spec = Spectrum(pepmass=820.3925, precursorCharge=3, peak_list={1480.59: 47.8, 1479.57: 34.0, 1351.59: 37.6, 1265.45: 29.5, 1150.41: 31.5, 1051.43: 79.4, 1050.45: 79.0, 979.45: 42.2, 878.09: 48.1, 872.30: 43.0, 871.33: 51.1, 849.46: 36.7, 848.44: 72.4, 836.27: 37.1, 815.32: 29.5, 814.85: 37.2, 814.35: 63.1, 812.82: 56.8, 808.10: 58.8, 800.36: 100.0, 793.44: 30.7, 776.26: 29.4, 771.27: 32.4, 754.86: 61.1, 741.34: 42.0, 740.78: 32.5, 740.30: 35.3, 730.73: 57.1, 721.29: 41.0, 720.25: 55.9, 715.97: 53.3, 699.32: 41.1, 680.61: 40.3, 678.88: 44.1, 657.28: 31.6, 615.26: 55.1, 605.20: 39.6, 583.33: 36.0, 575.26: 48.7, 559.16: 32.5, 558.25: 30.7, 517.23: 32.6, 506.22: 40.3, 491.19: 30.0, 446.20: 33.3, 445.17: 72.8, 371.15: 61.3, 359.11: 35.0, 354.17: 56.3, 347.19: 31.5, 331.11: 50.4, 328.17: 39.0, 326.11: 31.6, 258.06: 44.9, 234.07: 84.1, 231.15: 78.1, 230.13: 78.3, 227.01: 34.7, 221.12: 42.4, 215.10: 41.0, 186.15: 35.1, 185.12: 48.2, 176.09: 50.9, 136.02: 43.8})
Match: FTQELVDFGASDVAMKDEEISK (firm)
Mods: none | Backbone bonds with an ion: 11 of 21 | Order not fixed by the main ion series: F1-E4, L5-V6, D7-F8, G9-A10, S11-V13, S21-K22
Explained peaks:
m/z 221.12: a2
m/z 234.07: y2
m/z 347.19: y3
m/z 359.11: b3-H2O
m/z 491.19: b8++
m/z 506.22: b4
m/z 605.20: y5
m/z 720.25: y6
m/z 740.30: y14++
m/z 741.34: b14++
m/z 848.44: y7
m/z 849.46: y7 isotope
m/z 871.33: y16++
m/z 979.45: y8
m/z 1050.45: y9
m/z 1351.59: y12
m/z 1479.57: y14
m/z 1480.59: b14

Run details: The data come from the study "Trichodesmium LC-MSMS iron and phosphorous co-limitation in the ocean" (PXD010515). The sample is from Trichodesmium erythraeum IMS101. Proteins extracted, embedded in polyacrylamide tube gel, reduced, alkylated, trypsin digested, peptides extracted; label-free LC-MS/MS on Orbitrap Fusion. Conditions of this sample: strain: IMS101. Proteolytic enzyme: trypsin. Source instrument: Orbitrap Fusion. Expect fragment mass errors of up to 0.5 m/z.